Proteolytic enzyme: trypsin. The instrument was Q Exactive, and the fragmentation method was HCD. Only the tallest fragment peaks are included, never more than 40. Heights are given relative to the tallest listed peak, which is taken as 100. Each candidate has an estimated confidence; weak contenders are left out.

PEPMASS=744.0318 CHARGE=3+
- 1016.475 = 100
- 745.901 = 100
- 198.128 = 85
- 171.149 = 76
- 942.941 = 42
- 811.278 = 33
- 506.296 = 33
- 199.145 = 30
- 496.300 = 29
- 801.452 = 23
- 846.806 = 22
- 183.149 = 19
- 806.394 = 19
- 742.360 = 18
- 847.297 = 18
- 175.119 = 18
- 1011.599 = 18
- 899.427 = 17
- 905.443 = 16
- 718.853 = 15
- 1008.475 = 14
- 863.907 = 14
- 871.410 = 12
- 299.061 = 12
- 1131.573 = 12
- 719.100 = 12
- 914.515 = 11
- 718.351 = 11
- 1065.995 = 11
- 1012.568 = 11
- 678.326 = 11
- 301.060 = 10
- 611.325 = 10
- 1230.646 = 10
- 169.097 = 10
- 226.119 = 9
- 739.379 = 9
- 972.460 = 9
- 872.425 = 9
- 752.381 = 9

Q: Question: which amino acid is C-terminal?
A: R (arginine).

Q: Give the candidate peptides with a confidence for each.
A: VVFSADRPPSAMTEMDAHLR
Posterior probability: 0.99

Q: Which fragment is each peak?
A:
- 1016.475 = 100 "y18++"
- 745.901 = 100 "?"
- 198.128 = 85 "?"
- 171.149 = 76 "a2"
- 942.941 = 42 "y17++"
- 811.278 = 33 "?"
- 506.296 = 33 "?"
- 199.145 = 30 "b2"
- 496.300 = 29 "y4"
- 801.452 = 23 "?"
- 846.806 = 22 "?"
- 183.149 = 19 "?"
- 806.394 = 19 "y14++"
- 742.360 = 18 "?"
- 847.297 = 18 "?"
- 175.119 = 18 "y1"
- 1011.599 = 18 "?"
- 899.427 = 17 "y16++"
- 905.443 = 16 "?"
- 718.853 = 15 "?"
- 1008.475 = 14 "?"
- 863.907 = 14 "y15++"
- 871.410 = 12 "y7"
- 299.061 = 12 "?"
- 1131.573 = 12 "?"
- 719.100 = 12 "?"
- 914.515 = 11 "?"
- 718.351 = 11 "?"
- 1065.995 = 11 "?"
- 1012.568 = 11 "?"
- 678.326 = 11 "?"
- 301.060 = 10 "?"
- 611.325 = 10 "y5"
- 1230.646 = 10 "?"
- 169.097 = 10 "?"
- 226.119 = 9 "?"
- 739.379 = 9 "?"
- 972.460 = 9 "y8"
- 872.425 = 9 "?"
- 752.381 = 9 "?"

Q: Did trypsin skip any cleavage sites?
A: Missed cleavages: none.

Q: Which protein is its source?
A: Chromosomal replication initiator protein DnaA (dnaA, B8GWW5), residues 281 to 300.

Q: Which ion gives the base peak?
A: That peak, m/z 1016.475, is y18++: the last 18 residues (FSADRPPSAMTEMDAHLR), charge 2+.